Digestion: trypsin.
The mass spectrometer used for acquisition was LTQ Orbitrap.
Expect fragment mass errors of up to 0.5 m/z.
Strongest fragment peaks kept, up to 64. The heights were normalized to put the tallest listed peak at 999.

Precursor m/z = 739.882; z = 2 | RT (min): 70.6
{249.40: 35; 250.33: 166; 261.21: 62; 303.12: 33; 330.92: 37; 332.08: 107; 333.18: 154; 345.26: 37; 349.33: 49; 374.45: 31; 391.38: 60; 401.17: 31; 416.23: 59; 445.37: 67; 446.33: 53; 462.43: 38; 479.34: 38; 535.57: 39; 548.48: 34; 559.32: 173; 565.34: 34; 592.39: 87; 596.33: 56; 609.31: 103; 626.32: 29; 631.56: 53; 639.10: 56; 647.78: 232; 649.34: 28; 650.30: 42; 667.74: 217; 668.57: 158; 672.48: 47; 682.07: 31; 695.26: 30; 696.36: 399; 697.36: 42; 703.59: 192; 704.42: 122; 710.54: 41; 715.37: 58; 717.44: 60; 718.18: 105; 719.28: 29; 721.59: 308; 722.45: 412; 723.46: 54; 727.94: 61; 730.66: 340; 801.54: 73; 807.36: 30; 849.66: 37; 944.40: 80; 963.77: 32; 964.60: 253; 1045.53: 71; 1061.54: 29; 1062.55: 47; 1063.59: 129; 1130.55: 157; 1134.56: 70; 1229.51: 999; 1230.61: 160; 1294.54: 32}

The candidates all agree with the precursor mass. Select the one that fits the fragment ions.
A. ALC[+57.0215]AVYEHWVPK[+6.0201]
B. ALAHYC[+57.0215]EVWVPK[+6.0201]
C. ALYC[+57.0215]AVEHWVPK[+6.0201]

A, peptide ALC[+57.0215]AVYEHWVPK[+6.0201]. Matched fragment ions of the b and y series: 19 for A, 11 for B and 14 for C.

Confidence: confident
Peak identities:
| m/z | ion |
|---|---|
| 250.33 | y2 |
| 349.33 | y3 |
| 672.48 | y5 |
| 801.54 | y6 |
| 964.60 | y7 |
| 1063.59 | y8 |
| 1134.56 | y9 |
| 1294.54 | y10 |
| 647.78 | y10++ |
| 345.26 | b3 |
| 416.23 | b4 |
| 807.36 | b7 |
| 944.40 | b8 |
| 1130.55 | b9 |
| 1229.51 | b10 |
| 1045.53 | y8-H2O |
| 730.66 | precursor-H2O++ |
| 1230.61 | b10 13C |